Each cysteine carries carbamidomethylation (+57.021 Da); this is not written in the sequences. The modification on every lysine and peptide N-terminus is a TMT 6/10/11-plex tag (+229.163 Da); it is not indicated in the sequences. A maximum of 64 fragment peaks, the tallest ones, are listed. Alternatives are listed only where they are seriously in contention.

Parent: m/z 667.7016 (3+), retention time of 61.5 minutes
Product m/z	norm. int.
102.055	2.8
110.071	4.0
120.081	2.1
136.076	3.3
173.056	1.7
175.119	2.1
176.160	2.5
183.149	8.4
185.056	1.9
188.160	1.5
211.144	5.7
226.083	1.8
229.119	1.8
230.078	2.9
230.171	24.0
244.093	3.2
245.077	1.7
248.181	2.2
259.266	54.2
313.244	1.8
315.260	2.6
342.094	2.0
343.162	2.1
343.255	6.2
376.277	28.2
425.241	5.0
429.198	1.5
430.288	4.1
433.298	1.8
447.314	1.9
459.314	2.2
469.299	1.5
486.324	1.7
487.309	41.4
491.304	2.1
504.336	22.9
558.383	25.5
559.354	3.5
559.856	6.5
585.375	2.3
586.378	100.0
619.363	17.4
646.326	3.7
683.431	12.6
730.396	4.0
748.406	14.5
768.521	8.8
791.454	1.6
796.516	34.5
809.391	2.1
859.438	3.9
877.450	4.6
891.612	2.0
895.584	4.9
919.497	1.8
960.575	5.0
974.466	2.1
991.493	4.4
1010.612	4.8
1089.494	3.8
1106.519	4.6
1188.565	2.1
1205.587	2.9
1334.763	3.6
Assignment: ISGVPIVN(deam)NEEDQK (confidence 0.99)
PTMs: deamidation on N8; Calculated mass: 2000.0832 Da; Error: -0.1 ppm; Intensity explained: 77%; Source protein: Inosine-5'-monophosphate dehydrogenase (guaB, P21879); Protein positions: 120-133; Protein's organism: Bacillus subtilis; Measured neutral mass: 2000.083 Da
What each peak is:
mz,ion
586.378,b4
487.309,b3
796.516,b6
376.277,y1
558.383,a4
230.171,intact tag
504.336,y2
619.363,y3
748.406,y4
683.431,b5
768.521,a6
183.149,int(PI-CO)
343.255,b1
211.144,int(PI)
425.241,int(PIVN(deam))
895.584,b7
1010.612,b8
877.450,y5
1106.519,y7
991.493,y6
430.288,b2
730.396,y4-H2O
859.438,y5-H2O
1089.494,y7-NH3
244.093,int(NE)
1205.587,y8
230.078,int(N(deam)N)
102.055,imm. E
315.260,a1
459.314,a3
1188.565,y8-NH3
974.466,y6-NH3
226.083,int(NE-H2O)
486.324,y2-H2O
245.077,int(ED)
469.299,b3-H2O

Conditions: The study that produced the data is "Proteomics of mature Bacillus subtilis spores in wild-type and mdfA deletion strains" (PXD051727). The sample analysed here came from Bacillus subtilis PY79. Recorded for this sample: strain: PY79; material: mature spores; extract: high pH reversed-phase peptide fraction; fraction: 1. Protein cleavage by trypsin. The spectra were recorded on Orbitrap Fusion.